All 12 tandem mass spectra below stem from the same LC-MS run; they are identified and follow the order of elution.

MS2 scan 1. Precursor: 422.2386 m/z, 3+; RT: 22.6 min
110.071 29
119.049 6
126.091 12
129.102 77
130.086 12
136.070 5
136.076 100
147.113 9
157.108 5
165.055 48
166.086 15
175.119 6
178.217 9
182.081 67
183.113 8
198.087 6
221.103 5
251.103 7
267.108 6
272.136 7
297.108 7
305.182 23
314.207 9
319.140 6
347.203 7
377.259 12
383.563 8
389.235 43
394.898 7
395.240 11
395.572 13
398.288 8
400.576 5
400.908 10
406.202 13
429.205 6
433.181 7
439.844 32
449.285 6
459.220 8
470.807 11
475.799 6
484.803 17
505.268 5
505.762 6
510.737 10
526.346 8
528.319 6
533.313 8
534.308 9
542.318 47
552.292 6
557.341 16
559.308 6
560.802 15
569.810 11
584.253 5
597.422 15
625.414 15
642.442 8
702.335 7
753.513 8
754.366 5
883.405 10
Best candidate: RLKQVKGSADY
Est. probability: 99%
Mods: none | Chemical formula: C55H93N17O17
Fragment matches: 182.081 [y1], 297.108 [y2], 398.288 [b3], 526.346 [b4], 625.414 [b5], 753.513 [b6], 377.259 [b6++], 449.285 [b8++], 484.803 [b9++], 542.318 [b10++], 475.799 [b9-H2O++], 533.313 [b10-H2O++], 597.422 [a5], 136.076 [Y immonium]
Likely co-fragmented peptide: VM[Oxidation]HEALHNHY [z=3] - 319.140 [y2], 433.181 [y3], 584.253 [b5], 754.366 [y6], 883.405 [y7]

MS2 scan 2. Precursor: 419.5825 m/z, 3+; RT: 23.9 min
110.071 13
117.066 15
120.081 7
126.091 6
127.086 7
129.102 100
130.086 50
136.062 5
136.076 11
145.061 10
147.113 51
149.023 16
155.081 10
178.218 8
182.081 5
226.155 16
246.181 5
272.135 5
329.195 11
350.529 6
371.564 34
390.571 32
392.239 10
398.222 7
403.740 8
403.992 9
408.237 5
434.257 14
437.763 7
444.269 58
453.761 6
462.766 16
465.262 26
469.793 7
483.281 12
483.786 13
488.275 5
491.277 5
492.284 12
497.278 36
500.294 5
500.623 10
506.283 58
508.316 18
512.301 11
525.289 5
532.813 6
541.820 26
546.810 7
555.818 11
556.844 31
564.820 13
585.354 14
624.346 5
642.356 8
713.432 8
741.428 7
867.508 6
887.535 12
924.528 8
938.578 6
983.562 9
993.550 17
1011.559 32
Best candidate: SGPKPRLTSSVK
Est. probability: 99%
Mods: none | Chemical formula: C54H97N17O17
Fragment matches: 147.113 [y1], 246.181 [y2], 887.535 [y8], 444.269 [y8++], 508.316 [y9++], 556.844 [y10++], 371.564 [y10+++], 585.354 [y11++], 390.571 [y11+++], 145.061 [b2], 924.528 [b9], 462.766 [b9++], 1011.559 [b10], 506.283 [b10++], 555.818 [b11++], 129.102 [y1-H2O], 130.086 [y1-NH3], 453.761 [b9-H2O++], 993.550 [b10-H2O], 497.278 [b10-H2O++], 546.810 [b11-H2O++], 117.066 [a2], 983.562 [a10], 127.086 [GP-CO internal], 155.081 [GP internal], 226.155 [PK internal], 642.356 [PRLTSS internal]

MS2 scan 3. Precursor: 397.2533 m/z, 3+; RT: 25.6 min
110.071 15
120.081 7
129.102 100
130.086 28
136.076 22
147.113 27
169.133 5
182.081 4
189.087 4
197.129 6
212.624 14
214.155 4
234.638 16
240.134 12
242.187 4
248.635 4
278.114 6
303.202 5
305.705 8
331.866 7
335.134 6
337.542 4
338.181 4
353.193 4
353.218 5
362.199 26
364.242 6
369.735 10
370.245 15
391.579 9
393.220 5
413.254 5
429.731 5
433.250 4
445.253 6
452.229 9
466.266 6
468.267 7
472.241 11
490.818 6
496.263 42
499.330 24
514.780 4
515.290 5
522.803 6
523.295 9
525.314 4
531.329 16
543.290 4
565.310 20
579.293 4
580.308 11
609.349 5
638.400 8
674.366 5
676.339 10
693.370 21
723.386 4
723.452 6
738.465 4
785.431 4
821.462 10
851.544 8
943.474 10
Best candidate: KLRSGLM[Oxidation]IKK
Est. probability: 90%
Mods: oxidation on M7 | Chemical formula: C52H100N16O13S
Fragment matches: 147.113 [y1], 353.218 [y6++], 531.329 [y9++], 242.187 [b2], 129.102 [y1-H2O], 130.086 [y1-NH3], 466.266 [y8-NH3++], 499.330 [y9-CH4SO++], 525.314 [b5-NH3], 638.400 [b6-NH3], 738.465 [b7-CH4SO], 785.431 [b7-NH3], 393.220 [b7-NH3++], 851.544 [b8-CH4SO], 391.579 [p-NH3+++]
Likely co-fragmented peptide: TRTHINYGVK [z=3] - 303.202 [y3], 496.263 [b4], 580.308 [y5], 609.349 [b5], 723.386 [b6], 943.474 [b8]

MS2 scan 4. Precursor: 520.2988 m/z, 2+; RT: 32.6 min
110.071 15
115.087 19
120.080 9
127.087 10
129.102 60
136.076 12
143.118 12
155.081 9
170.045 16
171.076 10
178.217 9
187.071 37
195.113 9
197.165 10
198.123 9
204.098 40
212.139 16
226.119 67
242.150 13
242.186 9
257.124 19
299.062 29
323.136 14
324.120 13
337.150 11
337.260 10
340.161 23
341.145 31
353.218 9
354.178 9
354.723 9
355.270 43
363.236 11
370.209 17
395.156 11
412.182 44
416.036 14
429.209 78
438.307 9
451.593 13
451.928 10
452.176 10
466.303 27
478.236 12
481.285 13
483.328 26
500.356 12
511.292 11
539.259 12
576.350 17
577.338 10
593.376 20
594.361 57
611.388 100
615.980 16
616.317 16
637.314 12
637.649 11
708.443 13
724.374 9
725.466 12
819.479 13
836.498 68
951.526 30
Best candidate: KLIQQPQNA
Est. probability: 99%
Mods: none | Chemical formula: C45H78N14O14
Fragment matches: 204.098 [y2], 429.209 [y4], 242.186 [b2], 355.270 [b3], 483.328 [b4], 611.388 [b5], 708.443 [b6], 354.723 [b6++], 836.498 [b7], 187.071 [y2-NH3], 412.182 [y4-NH3], 337.260 [b3-H2O], 466.303 [b4-NH3], 593.376 [b5-H2O], 594.361 [b5-NH3], 819.479 [b7-NH3], 511.292 [p-H2O++], 198.123 [QP-CO internal], 226.119 [QP internal], 242.150 [IQ internal], 257.124 [QQ internal], 340.161 [PQN internal], 354.178 [QQP internal], 370.209 [IQQ internal]

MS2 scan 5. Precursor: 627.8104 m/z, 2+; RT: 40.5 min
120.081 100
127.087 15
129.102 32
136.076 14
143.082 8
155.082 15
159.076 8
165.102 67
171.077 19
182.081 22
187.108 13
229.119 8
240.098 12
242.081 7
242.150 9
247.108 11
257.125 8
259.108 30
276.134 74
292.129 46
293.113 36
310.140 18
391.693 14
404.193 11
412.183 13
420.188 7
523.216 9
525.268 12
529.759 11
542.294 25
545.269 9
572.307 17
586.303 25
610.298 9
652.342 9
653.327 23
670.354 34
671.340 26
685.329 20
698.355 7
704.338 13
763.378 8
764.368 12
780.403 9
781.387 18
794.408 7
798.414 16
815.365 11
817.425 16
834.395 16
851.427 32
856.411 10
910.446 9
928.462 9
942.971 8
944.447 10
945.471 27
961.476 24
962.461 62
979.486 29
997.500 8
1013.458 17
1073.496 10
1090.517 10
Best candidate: FQQGKDLQQY
Est. probability: 99%
Mods: none | Chemical formula: C56H83N15O18
Fragment matches: 182.081 [y1], 310.140 [y2], 794.408 [y6], 851.427 [y7], 979.486 [y8], 276.134 [b2], 404.193 [b3], 704.338 [b6], 817.425 [b7], 945.471 [b8], 292.129 [y2-H2O], 293.113 [y2-NH3], 420.188 [y3-H2O], 834.395 [y7-NH3], 961.476 [y8-H2O], 962.461 [y8-NH3], 1090.517 [y9-NH3], 545.269 [y9-H2O++], 259.108 [b2-NH3], 928.462 [b8-NH3], 229.119 [DL internal], 242.150 [LQ internal], 257.125 [QQ internal], 120.081 [F immonium], 136.076 [Y immonium]

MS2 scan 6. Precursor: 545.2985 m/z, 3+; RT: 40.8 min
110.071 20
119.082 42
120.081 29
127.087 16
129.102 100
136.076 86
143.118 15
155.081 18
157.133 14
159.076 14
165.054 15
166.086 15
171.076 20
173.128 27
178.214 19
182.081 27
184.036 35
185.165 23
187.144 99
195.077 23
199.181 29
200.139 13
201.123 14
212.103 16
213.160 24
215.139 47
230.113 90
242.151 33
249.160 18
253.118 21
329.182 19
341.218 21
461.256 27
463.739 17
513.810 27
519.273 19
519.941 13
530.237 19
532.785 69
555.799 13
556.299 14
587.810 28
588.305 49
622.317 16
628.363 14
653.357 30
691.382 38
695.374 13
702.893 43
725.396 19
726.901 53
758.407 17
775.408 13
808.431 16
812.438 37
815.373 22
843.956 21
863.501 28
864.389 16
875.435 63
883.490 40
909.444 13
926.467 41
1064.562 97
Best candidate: TQVLQPEEKKTVAY
Est. probability: 90%
Mods: none | Chemical formula: C73H120N18O24
Fragment matches: 182.081 [y1], 253.118 [y2], 1064.562 [y9], 532.785 [y9++], 653.357 [y11++], 702.893 [y12++], 230.113 [b2], 329.182 [b3], 691.382 [b12++], 726.901 [b13++], 587.810 [y10-H2O++], 588.305 [y10-NH3++], 758.407 [y13-NH3++], 212.103 [b2-H2O], 341.218 [QVL internal], 136.076 [Y immonium]

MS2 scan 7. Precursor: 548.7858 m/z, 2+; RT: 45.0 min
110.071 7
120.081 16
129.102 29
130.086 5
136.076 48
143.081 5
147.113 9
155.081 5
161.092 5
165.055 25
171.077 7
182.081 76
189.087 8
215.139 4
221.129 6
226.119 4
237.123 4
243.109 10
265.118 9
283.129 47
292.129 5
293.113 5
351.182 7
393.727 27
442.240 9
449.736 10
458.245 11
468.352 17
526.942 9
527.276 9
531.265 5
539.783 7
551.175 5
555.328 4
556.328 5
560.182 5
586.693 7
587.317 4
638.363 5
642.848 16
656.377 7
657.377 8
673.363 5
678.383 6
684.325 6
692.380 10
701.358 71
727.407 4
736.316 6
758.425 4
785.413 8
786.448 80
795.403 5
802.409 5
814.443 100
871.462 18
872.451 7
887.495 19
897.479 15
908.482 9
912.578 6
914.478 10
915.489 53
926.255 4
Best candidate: STIRENITY
Est. probability: 99%
Mods: none | Chemical formula: C47H77N13O17
Fragment matches: 182.081 [y1], 283.129 [y2], 795.403 [y6], 908.482 [y7], 189.087 [b2], 587.317 [b5], 701.358 [b6], 351.182 [b6++], 814.443 [b7], 915.489 [b8], 458.245 [b8++], 265.118 [y2-H2O], 171.077 [b2-H2O], 221.129 [b4-NH3++], 684.325 [b6-NH3], 897.479 [b8-H2O], 449.736 [b8-NH3++], 161.092 [a2], 673.363 [a6], 786.448 [a7], 887.495 [a8], 539.783 [p-H2O++], 215.139 [TI internal], 136.076 [Y immonium]

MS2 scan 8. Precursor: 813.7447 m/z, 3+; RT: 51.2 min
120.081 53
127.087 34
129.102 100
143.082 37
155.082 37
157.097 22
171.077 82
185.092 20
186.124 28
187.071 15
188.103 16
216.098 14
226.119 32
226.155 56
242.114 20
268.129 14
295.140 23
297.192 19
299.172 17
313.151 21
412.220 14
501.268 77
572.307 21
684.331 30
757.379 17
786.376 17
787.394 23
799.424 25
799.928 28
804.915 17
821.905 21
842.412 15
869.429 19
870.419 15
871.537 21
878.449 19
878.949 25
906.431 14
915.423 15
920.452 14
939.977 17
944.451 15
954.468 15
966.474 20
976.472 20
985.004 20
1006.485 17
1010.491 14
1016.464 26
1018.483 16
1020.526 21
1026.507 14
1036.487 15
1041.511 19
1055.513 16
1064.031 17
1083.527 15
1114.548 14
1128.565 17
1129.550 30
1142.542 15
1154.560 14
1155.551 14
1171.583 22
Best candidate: PSQSANVLGEAQKLNDSQAPKADA
Est. probability: 99%
Mods: none | Chemical formula: C101H167N31O39
Fragment matches: 501.268 [y5], 572.307 [y6], 787.394 [y8], 1016.464 [y10], 1129.550 [y11], 821.905 [y16++], 878.449 [y17++], 985.004 [y19++], 1020.526 [y20++], 1064.031 [y21++], 1171.583 [y23++], 185.092 [b2], 313.151 [b3], 684.331 [b7], 187.071 [y2-H2O], 295.140 [b3-H2O], 157.097 [a2], 297.192 [APK internal], 412.220 [PKAD internal], 878.949 [y17++ M+1]

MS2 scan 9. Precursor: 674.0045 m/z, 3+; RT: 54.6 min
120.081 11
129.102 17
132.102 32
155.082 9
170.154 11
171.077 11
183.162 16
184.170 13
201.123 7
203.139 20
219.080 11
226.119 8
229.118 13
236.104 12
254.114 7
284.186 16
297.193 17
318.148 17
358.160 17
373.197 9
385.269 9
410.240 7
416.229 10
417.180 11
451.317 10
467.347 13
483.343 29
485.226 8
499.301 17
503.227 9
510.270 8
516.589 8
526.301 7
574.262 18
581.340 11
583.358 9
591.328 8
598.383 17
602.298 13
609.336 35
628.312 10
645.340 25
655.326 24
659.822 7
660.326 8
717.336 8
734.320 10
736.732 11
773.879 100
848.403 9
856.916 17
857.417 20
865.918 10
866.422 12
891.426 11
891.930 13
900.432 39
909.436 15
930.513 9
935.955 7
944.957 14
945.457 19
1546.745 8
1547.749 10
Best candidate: IDEVDKIGRGYQGDPSSAL
Est. probability: 90%
Mods: none | Chemical formula: C86H138N24O32
Fragment matches: 132.102 [y1], 203.139 [y2], 229.118 [b2], 358.160 [b3], 1546.745 [b14], 773.879 [b14++], 865.918 [b16++], 909.436 [b17++], 944.957 [b18++], 856.916 [b16-H2O++], 900.432 [b17-H2O++], 935.955 [b18-H2O++], 201.123 [a2], 857.417 [b16-H2O++ M+1], 866.422 [b16++ M+1], 945.457 [b18++ M+1], 1547.749 [b14 M+1]

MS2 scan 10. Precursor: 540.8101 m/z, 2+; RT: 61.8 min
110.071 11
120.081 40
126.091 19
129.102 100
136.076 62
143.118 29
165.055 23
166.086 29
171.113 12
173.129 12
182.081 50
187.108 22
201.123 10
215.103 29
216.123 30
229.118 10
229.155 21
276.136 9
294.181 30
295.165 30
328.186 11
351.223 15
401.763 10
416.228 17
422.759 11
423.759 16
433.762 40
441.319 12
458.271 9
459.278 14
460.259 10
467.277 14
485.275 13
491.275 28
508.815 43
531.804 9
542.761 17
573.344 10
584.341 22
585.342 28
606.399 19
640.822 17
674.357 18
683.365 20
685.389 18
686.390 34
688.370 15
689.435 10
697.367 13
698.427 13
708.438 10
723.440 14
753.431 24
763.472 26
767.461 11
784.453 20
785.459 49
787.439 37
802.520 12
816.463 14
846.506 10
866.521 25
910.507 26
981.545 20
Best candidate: VDLM[Oxidation]KALKF
Est. probability: 99%
Mods: oxidation on M4 | Chemical formula: C50H85N11O13S
Fragment matches: 166.086 [y1], 294.181 [y2], 606.399 [y5], 753.431 [y6], 866.521 [y7], 433.762 [y7++], 981.545 [y8], 491.275 [y8++], 215.103 [b2], 328.186 [b3], 674.357 [b6], 787.439 [b7], 458.271 [b8++], 689.435 [y6-CH4SO], 802.520 [y7-CH4SO], 401.763 [y7-CH4SO++], 459.278 [y8-CH4SO++], 723.440 [b7-CH4SO], 187.108 [a2], 508.815 [p-CH4SO++], 531.804 [p-H2O++], 441.319 [KALK internal], 460.259 [LM[Oxidation]KA internal], 120.081 [F immonium]

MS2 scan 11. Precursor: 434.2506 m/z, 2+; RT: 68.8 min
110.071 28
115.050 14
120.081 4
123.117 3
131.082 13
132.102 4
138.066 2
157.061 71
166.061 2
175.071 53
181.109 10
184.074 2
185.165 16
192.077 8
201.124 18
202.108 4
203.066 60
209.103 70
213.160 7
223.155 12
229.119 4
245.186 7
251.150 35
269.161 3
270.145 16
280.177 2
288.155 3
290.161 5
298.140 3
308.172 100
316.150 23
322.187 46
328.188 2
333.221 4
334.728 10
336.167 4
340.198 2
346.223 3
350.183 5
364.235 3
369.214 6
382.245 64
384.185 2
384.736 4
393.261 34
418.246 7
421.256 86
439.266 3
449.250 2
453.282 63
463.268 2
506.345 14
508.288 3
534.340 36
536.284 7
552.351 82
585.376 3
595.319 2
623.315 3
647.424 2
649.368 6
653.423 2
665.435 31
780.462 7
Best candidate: SDIVAHLL
Est. probability: 99%
Mods: none | Chemical formula: C39H66N10O12
Fragment matches: 132.102 [y1], 245.186 [y2], 382.245 [y3], 453.282 [y4], 552.351 [y5], 665.435 [y6], 333.221 [y6++], 780.462 [y7], 203.066 [b2], 316.150 [b3], 623.315 [b6], 364.235 [y3-H2O], 298.140 [b3-H2O], 175.071 [a2], 288.155 [a3], 595.319 [a6], 308.172 [VAH internal], 322.187 [AHL internal], 328.188 [DIV internal], 421.256 [IVAH internal], 110.071 [H immonium]

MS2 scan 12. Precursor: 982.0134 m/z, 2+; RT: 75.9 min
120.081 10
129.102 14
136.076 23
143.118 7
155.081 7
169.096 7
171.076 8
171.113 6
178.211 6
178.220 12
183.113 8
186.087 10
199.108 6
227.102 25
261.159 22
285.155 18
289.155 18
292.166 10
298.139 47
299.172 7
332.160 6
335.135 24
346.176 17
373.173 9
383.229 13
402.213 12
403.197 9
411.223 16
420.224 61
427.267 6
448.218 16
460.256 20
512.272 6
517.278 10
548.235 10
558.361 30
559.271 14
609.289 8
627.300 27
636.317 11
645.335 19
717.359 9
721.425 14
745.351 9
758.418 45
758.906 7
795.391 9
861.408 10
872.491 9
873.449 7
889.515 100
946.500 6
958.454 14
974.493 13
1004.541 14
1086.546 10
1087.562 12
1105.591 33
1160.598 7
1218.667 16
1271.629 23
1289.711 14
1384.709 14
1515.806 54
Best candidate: GLGGYPEAITDPAYKGQIL
Est. probability: 99%
Mods: none | Chemical formula: C90H139N21O28
Fragment matches: 558.361 [y5], 721.425 [y6], 889.515 [y8], 1004.541 [y9], 1105.591 [y10], 1218.667 [y11], 1289.711 [y12], 1515.806 [y14], 171.113 [b2], 285.155 [b4], 448.218 [b5], 745.351 [b8], 872.491 [y8-NH3], 143.118 [a2], 420.224 [a5], 717.359 [a8], 298.139 [PEA internal], 299.172 [GQI internal], 332.160 [PAY internal], 411.223 [PEAI internal], 427.267 [KGQI internal], 460.256 [PAYK internal], 512.272 [PEAIT internal], 517.278 [PAYKG internal], 627.300 [PEAITD internal], 645.335 [PAYKGQ internal], 136.076 [Y immonium]

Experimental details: The sample material stems from Homo sapiens. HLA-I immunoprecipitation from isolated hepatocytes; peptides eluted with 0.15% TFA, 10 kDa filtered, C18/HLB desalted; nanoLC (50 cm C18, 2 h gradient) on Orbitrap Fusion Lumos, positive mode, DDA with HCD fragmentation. Sample conditions: extract: HLA-I bound peptides (immunoprecipitation). The peptides were not produced by a protease digestion step. Acquired on Orbitrap Fusion Lumos with HCD.